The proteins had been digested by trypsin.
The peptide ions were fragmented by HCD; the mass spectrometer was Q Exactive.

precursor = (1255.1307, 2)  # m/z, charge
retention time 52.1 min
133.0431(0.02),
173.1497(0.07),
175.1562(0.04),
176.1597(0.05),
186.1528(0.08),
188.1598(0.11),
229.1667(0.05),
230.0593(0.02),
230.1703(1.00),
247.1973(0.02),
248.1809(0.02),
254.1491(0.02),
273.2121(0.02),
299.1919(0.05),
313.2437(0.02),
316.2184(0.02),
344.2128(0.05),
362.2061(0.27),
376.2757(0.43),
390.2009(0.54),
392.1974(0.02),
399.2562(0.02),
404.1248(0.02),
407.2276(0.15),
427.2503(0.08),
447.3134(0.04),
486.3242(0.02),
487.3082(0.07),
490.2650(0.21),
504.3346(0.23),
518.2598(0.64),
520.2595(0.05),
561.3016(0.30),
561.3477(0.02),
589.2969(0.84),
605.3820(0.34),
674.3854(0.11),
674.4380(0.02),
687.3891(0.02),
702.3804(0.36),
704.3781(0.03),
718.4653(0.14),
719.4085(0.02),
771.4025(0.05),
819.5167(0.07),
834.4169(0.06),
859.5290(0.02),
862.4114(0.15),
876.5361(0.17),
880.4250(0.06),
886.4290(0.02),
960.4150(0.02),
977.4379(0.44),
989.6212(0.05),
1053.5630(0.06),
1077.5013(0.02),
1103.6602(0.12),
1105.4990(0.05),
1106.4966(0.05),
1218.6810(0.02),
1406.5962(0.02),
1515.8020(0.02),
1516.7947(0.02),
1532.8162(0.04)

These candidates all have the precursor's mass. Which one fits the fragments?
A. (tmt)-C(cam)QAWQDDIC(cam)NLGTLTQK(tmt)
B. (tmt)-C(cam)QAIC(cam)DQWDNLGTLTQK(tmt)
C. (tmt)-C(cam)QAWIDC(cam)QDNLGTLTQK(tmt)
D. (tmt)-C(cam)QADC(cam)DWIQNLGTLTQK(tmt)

Selected: B, (tmt)-C(cam)QAIC(cam)DQWDNLGTLTQK(tmt).

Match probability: 0.99
Peaks accounted for: 376.2757 y(1) | 504.3346 y(2) | 605.3820 y(3) | 718.4653 y(4) | 819.5167 y(5) | 876.5361 y(6) | 989.6212 y(7) | 1103.6602 y(8) | 1218.6810 y(9) | 1532.8162 y(11) | 390.2009 b(1) | 518.2598 b(2) | 589.2969 b(3) | 702.3804 b(4) | 862.4114 b(5) | 977.4379 b(6) | 1105.4990 b(7) | 1406.5962 b(9) | 486.3242 y(2)-H2O | 487.3082 y(2)-NH3 | 1515.8020 y(11)-NH3 | 960.4150 b(6)-NH3 | 362.2061 a(1) | 490.2650 a(2) | 561.3016 a(3) | 674.3854 a(4) | 834.4169 a(5) | 1077.5013 a(7) | 404.1248 int(C(cam)DQ) | 133.0431 immonium C(cam) | 230.1703 whole tag | 1106.4966 b(7) iso1 | 1516.7947 y(11)-NH3 iso1